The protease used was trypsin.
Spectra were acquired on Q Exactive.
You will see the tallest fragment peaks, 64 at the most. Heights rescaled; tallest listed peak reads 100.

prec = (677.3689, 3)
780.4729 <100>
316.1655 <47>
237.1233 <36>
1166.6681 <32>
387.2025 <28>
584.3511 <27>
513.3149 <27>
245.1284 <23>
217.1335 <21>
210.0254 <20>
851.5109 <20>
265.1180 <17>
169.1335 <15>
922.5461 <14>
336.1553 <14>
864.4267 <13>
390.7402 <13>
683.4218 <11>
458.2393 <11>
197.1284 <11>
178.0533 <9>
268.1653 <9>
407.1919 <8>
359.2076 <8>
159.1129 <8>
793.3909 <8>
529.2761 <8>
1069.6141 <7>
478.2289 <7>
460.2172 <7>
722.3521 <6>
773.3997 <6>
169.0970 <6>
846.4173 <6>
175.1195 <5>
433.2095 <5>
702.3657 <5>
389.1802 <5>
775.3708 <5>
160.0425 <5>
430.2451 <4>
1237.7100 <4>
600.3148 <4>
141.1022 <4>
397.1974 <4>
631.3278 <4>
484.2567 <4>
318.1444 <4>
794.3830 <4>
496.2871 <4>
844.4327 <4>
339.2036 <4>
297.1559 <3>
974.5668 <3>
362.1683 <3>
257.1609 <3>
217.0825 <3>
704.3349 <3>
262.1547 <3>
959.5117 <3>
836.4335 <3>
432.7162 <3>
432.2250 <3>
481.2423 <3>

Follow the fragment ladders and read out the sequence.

Taking the precursor at m/z 677.3689 with its charge of 3+, we get a neutral mass of 2029.085 Da.

In the y series, reading runs from the C-terminus and begins at water plus a proton (19.018):
y1 175.1195: +156.1017 = R
y ion 513.3149: +338.1954 = residues left unassigned
y ion 584.3511: +71.0362 = A
y ion 683.4218: +99.0707 = V
y ion 780.4729: +97.0511 = P
y ion 851.5109: +71.0380 = A
y ion 922.5461: +71.0352 = A
y ion 1069.6141: +147.0680 = F
y ion 1166.6681: +97.0540 = P
y ion 1237.7100: +71.0419 = A
The last y ion falls 792.38 short of MH+, which corresponds to residues left unassigned

Stepping through the b ions from the N-terminus, beginning from a proton (1.007):
b2 265.1180: +264.1107 = perhaps T + Y (order unknown)
b3 336.1553: +71.0373 = A
b4 407.1919: +71.0366 = A
b5 478.2289: +71.0370 = A
b7 722.3521: +244.1232 = perhaps F + P, or L/I + M (order unknown)
b8 793.3909: +71.0388 = A
b9 864.4267: +71.0358 = A

Result: <gap 264.1107>AAA<gap 244.1232>AAPFAAPVA<gap 338.1954>R, incomplete where a mass is shown.

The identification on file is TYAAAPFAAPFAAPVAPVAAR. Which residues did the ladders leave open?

TY weighs 264.111, for the gap of 264.1107.
PF weighs 244.121, for the gap of 244.1232.
PVAA weighs 338.195, for the gap of 338.1954.
Its calculated mass is 2029.079 Da, and the precursor gives 2029.085.

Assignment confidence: 0.99
Marked peaks:
ion	m/z
y1	175.1195
y5	513.3149
y5 2+	257.1609
y6	584.3511
y7	683.4218
y8	780.4729
y8 2+	390.7402
y9	851.5109
y10	922.5461
y11	1069.6141
y12	1166.6681
y13	1237.7100
b2	265.1180
b3	336.1553
b4	407.1919
b5	478.2289
b7	722.3521
b8	793.3909
b9	864.4267
y5-NH3	496.2871
b3-H2O	318.1444
b4-H2O	389.1802
b5-H2O	460.2172
b7-H2O	704.3349
b8-H2O	775.3708
b9-H2O	846.4173
a2	237.1233
a9	836.4335
AP-CO internal	141.1022
AP internal	169.0970
PV-CO internal	169.1335
PV internal	197.1284
PF-CO internal	217.1335
PF internal	245.1284
APV internal	268.1653
APF internal	316.1655
AAPV internal	339.2036
AAPF internal	387.2025
PFAAP internal	484.2567
PFAAPF internal	631.3278